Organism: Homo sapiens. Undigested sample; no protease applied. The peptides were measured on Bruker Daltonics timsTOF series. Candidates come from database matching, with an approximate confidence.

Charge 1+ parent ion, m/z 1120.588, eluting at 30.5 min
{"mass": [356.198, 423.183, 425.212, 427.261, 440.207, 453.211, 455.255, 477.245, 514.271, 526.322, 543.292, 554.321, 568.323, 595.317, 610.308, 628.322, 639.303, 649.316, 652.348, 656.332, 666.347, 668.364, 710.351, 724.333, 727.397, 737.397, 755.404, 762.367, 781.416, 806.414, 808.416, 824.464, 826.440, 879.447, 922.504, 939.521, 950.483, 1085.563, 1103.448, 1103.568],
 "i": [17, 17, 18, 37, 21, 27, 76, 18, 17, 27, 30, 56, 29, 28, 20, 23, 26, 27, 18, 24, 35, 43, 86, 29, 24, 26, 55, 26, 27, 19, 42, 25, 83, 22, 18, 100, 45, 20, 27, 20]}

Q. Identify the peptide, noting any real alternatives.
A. AVAGGVVNSALY, probability 99%

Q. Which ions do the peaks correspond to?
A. y6 666.347, y9 879.447, y10 950.483, b5 356.198, b6 455.255, b7 554.321, b8 668.364, b9 755.404, b10 826.440, b11 939.521, y6-NH3 649.316, b9-H2O 737.397, b10-H2O 808.416, b11-NH3 922.504, a6 427.261, a9 727.397, parent-NH3 1103.568

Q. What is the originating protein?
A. Prohibitin 1 (PHB1, P35232), residues 17 to 28.

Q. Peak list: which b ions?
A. b5, b6, b7, b8, b9, b10 and b11.

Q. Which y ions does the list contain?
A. y6, y9 and y10.

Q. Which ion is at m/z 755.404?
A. m/z 755.404 represents b9, namely the first 9 residues (AVAGGVVNS), charge 1+.